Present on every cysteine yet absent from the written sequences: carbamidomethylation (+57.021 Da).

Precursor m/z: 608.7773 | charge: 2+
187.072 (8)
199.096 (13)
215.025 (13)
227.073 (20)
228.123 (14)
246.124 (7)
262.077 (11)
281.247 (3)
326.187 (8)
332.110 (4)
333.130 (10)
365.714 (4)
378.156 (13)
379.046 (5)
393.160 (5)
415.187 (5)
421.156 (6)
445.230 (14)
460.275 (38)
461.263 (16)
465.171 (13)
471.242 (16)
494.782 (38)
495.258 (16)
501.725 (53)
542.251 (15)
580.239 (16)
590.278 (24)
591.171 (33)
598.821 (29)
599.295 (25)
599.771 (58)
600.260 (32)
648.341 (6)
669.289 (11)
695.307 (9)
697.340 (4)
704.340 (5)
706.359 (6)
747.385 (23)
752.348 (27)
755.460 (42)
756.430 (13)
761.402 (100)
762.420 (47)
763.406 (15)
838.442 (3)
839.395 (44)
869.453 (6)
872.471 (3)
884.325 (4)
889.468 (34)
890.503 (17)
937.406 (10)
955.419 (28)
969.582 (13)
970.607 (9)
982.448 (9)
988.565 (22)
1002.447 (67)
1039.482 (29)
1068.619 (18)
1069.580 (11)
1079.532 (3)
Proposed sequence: DVYSGFNTAKD
Conf.: 0.99
Modifications: none; Calculated mass: 1215.5408 Da; Error: -0.6 ppm; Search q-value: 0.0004; Protein match: TetH (tetH, A4ZV25); Observed mass: 1215.540 Da; Order not shown by the fragments: D1-V2, N7-A9
Ions assigned: 378.156 -> b3 | 501.725 -> y9++ | 542.251 -> b10++ | 599.771 -> p-H2O++ | 600.260 -> p-NH3++ | 669.289 -> b6 | 695.307 -> y6 | 752.348 -> y7 | 839.395 -> y8 | 937.406 -> b9-H2O | 955.419 -> b9 | 1002.447 -> y9

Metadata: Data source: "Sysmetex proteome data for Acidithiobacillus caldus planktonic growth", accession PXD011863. The sample comes from Acidithiobacillus caldus. Sample conditions: material: planktonic cells. Proteolytic enzyme: trypsin. Measured on LTQ Orbitrap Elite. The software merged each recognised isotope cluster into one peak at charge 1.